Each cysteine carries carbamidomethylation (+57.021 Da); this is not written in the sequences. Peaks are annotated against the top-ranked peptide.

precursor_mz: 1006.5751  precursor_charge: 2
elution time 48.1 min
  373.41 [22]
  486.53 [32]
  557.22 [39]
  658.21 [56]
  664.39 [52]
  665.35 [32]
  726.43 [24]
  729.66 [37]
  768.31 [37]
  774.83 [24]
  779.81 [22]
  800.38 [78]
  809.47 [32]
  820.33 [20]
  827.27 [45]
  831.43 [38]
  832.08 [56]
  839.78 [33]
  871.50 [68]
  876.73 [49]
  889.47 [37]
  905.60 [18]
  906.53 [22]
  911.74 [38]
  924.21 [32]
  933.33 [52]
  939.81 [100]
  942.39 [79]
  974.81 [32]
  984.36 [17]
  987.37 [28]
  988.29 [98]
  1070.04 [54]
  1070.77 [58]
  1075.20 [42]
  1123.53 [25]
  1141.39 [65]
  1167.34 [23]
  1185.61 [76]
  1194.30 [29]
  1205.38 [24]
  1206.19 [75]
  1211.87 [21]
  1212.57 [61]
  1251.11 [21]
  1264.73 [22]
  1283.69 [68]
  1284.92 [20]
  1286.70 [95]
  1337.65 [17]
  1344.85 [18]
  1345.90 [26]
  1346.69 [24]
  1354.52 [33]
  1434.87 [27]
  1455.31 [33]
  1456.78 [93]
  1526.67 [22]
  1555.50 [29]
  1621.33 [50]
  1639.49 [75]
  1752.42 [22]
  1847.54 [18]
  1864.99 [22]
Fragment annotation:
mz,ion
373.41,y3 +LLK
486.53,y4 +I
557.22,y5 +A
658.21,y6 +T
800.38,y8 +AA
871.50,y9 +A
1070.77,y11 +QA
1185.61,y12 +D
1286.70,y13 +T
1456.78,y15 +GL
726.43,b7
827.27,b8 +T
1141.39,b11 +DQA
1212.57,b12 +A
1283.69,b13 +A
1354.52,b14 +A
1526.67,b16 +TA
905.60,y18-H2O 2+
809.47,b8-H2O
1123.53,b11-H2O
1337.65,b14-NH3
942.39,b9 or y10
Best hit: AIIEEGLTDQAAAATAILLK, near certain
Modifications: none | Calculated monoisotopic mass: 2011.1201 Da | Precursor error: +7.7 ppm | Stretches of unproven order: A1-E5, G6-L7, Q10-A11, L18-K20

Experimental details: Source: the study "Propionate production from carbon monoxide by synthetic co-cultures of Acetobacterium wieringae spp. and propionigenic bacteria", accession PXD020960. Species in the dataset: Acetobacterium wieringae and Anaerotignum neopropionicum DSM 3847. Proteins were subjected to digestion with trypsin. Run on LTQ Orbitrap, fragmented with CID. Expect fragment mass errors of up to 0.5 m/z.